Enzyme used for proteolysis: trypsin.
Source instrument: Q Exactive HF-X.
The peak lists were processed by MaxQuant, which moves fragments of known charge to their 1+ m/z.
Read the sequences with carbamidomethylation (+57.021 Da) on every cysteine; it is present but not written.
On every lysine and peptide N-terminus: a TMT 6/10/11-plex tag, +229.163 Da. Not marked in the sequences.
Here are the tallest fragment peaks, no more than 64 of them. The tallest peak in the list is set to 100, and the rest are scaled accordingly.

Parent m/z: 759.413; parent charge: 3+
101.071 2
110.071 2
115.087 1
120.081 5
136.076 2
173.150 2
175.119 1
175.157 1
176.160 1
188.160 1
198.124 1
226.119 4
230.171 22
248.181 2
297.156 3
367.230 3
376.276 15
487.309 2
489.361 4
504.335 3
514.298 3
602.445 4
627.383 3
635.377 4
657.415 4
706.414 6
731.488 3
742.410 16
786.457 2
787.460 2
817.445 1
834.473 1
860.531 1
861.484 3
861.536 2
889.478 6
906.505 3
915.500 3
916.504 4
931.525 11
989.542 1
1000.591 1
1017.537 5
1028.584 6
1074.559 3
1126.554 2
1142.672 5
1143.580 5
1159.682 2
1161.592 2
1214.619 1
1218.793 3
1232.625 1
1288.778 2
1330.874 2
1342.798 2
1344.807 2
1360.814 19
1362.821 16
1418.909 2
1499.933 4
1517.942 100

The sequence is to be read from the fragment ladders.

Neutral precursor mass: 2275.217 Da, from m/z 759.413 at charge 3+.

y series read C-terminus first; origin at water plus a proton (19.018):
y1 376.276: +357.258 = K(+229.16)
y2 504.335: +128.059 = Q
y3 635.377: +131.042 = M
y4 706.414: +71.037 = A
y5 834.473: +128.059 = Q
y6 931.525: +97.052 = P
Remaining mass between the last y ion and MH+: 1344.70 = an unread stretch

b series, read from the N-terminus, beginning at a proton (1.007):
b1 367.230: +366.223 = H with the terminal +229.16
b2 514.298: +147.068 = F
b3 627.383: +113.085 = L/I
b4 742.410: +115.027 = D
b5 889.478: +147.068 = F
b6 1017.537: +128.059 = Q
b7 1074.559: +57.022 = G
b8 1161.592: +87.033 = S
b9 1232.625: +71.033 = A

Between the cleavages of b 1232.625 and y 931.525, by the precursor mass: 113.08 = L/I

Sequence matched: HFLDFQGSAIPQAMQK (theoretical mass 2275.219 Da). The ladders do not distinguish L from I.

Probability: 99%
Assignments:
ion	m/z
Q immonium	101.071
H immonium	110.071
F immonium	120.081
cleaved tag	230.171
internal-PQA	297.156
b1	367.230
y1	376.276
y2-NH3	487.309
y2	504.335
b2	514.298
b3	627.383
y3	635.377
y4	706.414
b4	742.410
y5-NH3	817.445
y5	834.473
a5	861.484
b5	889.478
y6	931.525
a6	989.542
b6	1017.537
b7	1074.559
b8-H2O	1143.580
b8	1161.592
b9-H2O	1214.619
b9	1232.625